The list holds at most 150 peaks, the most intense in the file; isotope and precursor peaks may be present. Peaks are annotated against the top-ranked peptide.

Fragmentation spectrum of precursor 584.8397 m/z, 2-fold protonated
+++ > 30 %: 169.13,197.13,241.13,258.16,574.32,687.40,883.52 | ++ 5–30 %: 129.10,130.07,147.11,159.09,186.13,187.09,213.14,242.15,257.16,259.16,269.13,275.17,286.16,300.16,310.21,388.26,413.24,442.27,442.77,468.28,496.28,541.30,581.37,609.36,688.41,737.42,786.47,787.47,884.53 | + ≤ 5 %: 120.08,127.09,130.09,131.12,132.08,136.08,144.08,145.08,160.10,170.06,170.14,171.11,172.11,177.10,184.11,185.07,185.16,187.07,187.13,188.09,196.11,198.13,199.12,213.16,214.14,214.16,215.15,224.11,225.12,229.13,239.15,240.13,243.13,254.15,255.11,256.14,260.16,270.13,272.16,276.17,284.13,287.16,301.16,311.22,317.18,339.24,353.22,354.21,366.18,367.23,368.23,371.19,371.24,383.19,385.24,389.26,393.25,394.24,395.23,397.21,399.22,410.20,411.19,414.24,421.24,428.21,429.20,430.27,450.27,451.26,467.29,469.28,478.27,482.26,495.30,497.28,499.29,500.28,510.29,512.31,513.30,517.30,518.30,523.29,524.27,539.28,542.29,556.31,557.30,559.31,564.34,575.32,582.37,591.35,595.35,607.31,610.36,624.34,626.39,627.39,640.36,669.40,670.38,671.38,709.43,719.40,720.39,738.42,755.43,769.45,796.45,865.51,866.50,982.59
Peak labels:
- 147.11: y1 +K
- 275.17: y2 +Q
- 388.26: y3 +L
- 517.30: y4 +E
- 574.32: y5 +G
- 687.40: y6 +L
- 786.47: y7 +V
- 883.52: y8 +P
- 442.27: y8^2+
- 982.59: y9 +V
- 286.16: b2 +WV
- 129.10: y1-H2O
- 130.09: y1-NH3
- 257.16: y2-H2O
- 499.29: y4-H2O
- 556.31: y5-H2O
- 557.30: y5-NH3
- 669.40: y6-H2O
- 670.38: y6-NH3
- 769.45: y7-NH3
- 865.51: y8-H2O
- 866.50: y8-NH3
- 258.16: a2
- 169.13: int(VP-CO)
- 171.11: int(LG)
- 185.16: int(VL-CO)
- 187.07: int(GE)
- 197.13: int(VP)
- 213.16: int(VL)
- 225.12: int(EL-H2O)
- 243.13: int(EL)
- 300.16: int(LGE)
- 310.21: int(PVL)
- 367.23: int(PVLG)
- 371.19: int(ELQ)
- 399.22: int(VLGE)
- 413.24: int(LGEL)
- 428.21: int(GELQ)
- 496.28: int(PVLGE)
- 609.36: int(PVLGEL)
- 159.09: Imm-W
- 160.10: Imm-W iso1
- 170.14: int(VP-CO) iso1
- 198.13: int(VP) iso1
- 259.16: a2 iso1
- 276.17: y2 iso1
- 287.16: b2 iso1
- 301.16: int(LGE) iso1
- 311.22: int(PVL) iso1
- 368.23: int(PVLG) iso1
- 389.26: y3 iso1
- 414.24: int(LGEL) iso1
- 442.77: y8^2+ iso1
- 497.28: int(PVLGE) iso1
- 518.30: y4 iso1
- 575.32: y5 iso1
- 610.36: int(PVLGEL) iso1
- 671.38: y6-NH3 iso1
- 688.41: y6 iso1
- 787.47: y7 iso1
- 884.53: y8 iso1
Shortlist:
1. WVPVLGELQK (prob. 99%)
Modified residues: none
Monoisotopic mass: 1167.6652 Da
Precursor error: -0.3 ppm
Bonds covered: 9 of 9

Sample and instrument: Precursors were fragmented using HCD. The sample consists of synthetic peptides.